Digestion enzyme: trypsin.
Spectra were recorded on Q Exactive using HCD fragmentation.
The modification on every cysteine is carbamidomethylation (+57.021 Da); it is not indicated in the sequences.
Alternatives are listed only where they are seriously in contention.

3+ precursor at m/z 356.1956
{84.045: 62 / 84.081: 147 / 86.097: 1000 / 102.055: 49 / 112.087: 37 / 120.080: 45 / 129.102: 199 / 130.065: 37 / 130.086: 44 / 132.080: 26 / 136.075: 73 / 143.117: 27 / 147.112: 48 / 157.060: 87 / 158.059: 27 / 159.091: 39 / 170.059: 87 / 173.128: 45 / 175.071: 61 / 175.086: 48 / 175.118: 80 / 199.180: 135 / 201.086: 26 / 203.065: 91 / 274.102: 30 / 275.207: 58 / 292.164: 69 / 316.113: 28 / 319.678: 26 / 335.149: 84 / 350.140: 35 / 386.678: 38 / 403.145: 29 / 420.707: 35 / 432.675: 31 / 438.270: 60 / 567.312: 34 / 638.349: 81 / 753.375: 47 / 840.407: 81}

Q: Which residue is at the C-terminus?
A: Residue: lysine (K).

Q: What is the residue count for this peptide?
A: A total of 9 residues.

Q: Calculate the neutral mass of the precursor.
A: 1065.565 Da, obtained as 3 × (m/z − 1.00728).

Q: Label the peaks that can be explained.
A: imm(E-H2O) at 84.045 | imm(K-NH3) at 84.081 | imm(L/I) at 86.097 | imm(E) at 102.055 | y1-H2O at 129.102 | y1-NH3 at 130.086 | imm(Y) at 136.075 | y1 at 147.112 | internal SD-CO at 175.071 | a2 at 199.180 | internal AE at 201.086 | internal SD at 203.065 | internal SDA at 274.102 | y2 at 275.207 | internal YK at 292.164 | internal DAE at 316.113 | y5++ at 319.678 | internal SDAE at 403.145 | y7++ at 420.707 | y3 at 438.270 | y4 at 567.312 | y5 at 638.349 | y6 at 753.375 | y7 at 840.407

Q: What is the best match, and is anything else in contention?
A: IISDAEYKK
Probability correct: 99%
Close rivals: none

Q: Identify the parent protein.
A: Nebulette (Nebl, Q0II04), residues 191 to 199.